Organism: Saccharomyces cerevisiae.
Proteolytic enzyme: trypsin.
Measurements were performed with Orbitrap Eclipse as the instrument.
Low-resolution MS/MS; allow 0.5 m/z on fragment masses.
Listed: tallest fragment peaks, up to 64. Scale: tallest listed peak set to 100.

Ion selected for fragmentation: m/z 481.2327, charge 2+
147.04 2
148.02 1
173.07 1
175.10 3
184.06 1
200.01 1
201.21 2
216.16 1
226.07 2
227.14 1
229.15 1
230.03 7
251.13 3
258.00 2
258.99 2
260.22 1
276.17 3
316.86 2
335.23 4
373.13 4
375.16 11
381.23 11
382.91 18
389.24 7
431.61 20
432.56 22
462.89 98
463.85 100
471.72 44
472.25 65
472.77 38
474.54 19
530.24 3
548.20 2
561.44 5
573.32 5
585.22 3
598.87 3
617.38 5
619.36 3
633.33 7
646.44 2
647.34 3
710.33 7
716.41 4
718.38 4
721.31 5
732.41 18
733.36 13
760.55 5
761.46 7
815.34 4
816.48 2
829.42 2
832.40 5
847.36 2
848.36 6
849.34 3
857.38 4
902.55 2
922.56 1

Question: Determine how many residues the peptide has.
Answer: Length: 9 residues.

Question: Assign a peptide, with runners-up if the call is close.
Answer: NDDSVNGIK (prob. 0.99)

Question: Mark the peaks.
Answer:
530.24: y5
617.38: y6
732.41: y7
847.36: y8
230.03: b2
815.34: b8
829.42: y8-H2O
472.25: precursor-H2O++
816.48: b8 isotope